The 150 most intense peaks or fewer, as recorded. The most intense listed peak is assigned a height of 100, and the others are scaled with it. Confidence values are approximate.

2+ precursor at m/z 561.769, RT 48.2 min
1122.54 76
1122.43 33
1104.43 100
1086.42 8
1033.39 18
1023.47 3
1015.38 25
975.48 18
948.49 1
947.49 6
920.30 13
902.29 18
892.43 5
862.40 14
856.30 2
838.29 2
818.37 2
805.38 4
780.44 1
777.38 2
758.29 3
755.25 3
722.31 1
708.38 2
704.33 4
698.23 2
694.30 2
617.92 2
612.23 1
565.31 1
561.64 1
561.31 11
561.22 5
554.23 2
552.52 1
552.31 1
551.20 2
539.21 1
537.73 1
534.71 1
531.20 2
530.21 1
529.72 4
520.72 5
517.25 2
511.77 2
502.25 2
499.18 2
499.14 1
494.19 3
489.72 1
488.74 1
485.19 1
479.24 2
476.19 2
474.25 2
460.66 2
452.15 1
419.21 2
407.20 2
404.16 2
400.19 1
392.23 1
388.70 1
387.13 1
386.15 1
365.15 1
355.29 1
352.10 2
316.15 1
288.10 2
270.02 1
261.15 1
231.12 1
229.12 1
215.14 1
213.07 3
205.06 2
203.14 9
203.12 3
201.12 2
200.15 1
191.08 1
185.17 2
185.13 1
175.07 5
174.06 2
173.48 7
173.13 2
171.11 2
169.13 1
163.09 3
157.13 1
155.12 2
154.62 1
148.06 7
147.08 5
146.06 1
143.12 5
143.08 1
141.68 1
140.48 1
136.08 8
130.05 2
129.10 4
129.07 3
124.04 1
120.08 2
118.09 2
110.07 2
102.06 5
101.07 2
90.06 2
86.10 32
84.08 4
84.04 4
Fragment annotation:
* 148.06 = y1+
* 261.15 = y2+
* 419.21 = y4+
* 892.43 = y8+
* 1023.47 = y9+
* 231.12 = b2+
* 502.25 = b4+
* 704.33 = b6+
* 805.38 = b7+
* 862.40 = b8+
* 975.48 = b9+
* 130.05 = y1-H2O+
* 479.24 = b9-H2O++
* 203.12 = a2+
* 777.38 = a7+
* 947.49 = a9+
* 1122.54 = p+
* 84.04 = imm(E-H2O)
* 86.10 = imm(L/I)
* 102.06 = imm(E)
* 948.49 = a9+ isotope
Sequence: VMDRMATGLE
How sure: 0.99
Calculated monoisotopic mass: 1121.5209 Da | Cleavages seen: 7 of 9 | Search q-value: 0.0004 | Species: Homo sapiens | Measured neutral mass: 1121.523 Da

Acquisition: Sample: Homo sapiens. Conditions of this sample: run type: fraction series; strain: SK-N-MC expressing HLA-A*02:01; material: cells; health: Ewing sarcoma; treatment: untreated; extract: HLA class I peptides (bb7.2 immunoprecipitation); fraction: 6. Undigested sample; no protease applied. Spectra were acquired on Orbitrap Fusion.